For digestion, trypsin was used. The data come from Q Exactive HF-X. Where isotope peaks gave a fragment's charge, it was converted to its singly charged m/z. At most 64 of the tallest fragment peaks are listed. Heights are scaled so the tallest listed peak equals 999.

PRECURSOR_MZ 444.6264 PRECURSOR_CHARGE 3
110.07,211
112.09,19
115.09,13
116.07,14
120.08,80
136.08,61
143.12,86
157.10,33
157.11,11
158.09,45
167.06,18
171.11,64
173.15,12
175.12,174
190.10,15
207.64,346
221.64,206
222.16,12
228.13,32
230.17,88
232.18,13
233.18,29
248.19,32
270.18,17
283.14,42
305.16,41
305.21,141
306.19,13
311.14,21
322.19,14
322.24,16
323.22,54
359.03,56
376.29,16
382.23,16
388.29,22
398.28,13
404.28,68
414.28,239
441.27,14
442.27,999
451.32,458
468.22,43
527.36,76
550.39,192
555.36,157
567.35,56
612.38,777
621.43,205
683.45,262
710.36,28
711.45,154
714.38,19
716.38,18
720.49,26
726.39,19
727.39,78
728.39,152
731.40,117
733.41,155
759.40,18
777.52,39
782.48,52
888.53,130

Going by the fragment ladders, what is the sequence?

With m/z 444.6264 and charge 3+, the precursor has a neutral mass of 1330.857 Da.

y ladder, starting at 19.018 for water plus a proton, read from the C-terminus:
y1 451.32: +432.30 = K(+304.21)
y2 550.39: +99.07 = V
y3 621.43: +71.04 = A
y4 720.49: +99.06 = V
y5 777.52: +57.03 = G
From the last y ion to the whole peptide (MH+): 554.34 = a gap consistent with H + L/I, after taking off the terminal +304.21

With a proton (1.007) as the starting point, the b ladder from the N-terminus reads:
b1 442.27: +441.26 = H with the terminal +304.21
b2 555.36: +113.09 = L/I
b3 612.38: +57.02 = G
b4 711.45: +99.07 = V
b5 782.48: +71.03 = A
End of the b ladder to MH+ - H2O: 531.37 = a gap consistent with K(+304.21) + V

Matched to (tmtpro)-HIGVAVK(tmtpro), 1330.858 Da calc. Caveat: nothing in these steps tells L from I.

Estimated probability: 99%
Assignments:
110.07: imm(H)
143.12: internal IG-CO
157.10: internal GV
171.11: internal IG
221.64: b_1++
228.13: internal GVA
270.18: internal IGV
305.21: tag ion
414.28: a_1
442.27: b_1
451.32: y_1
527.36: a_2
550.39: y_2
555.36: b_2
612.38: b_3
621.43: y_3
683.45: a_4
711.45: b_4
720.49: y_4
777.52: y_5
782.48: b_5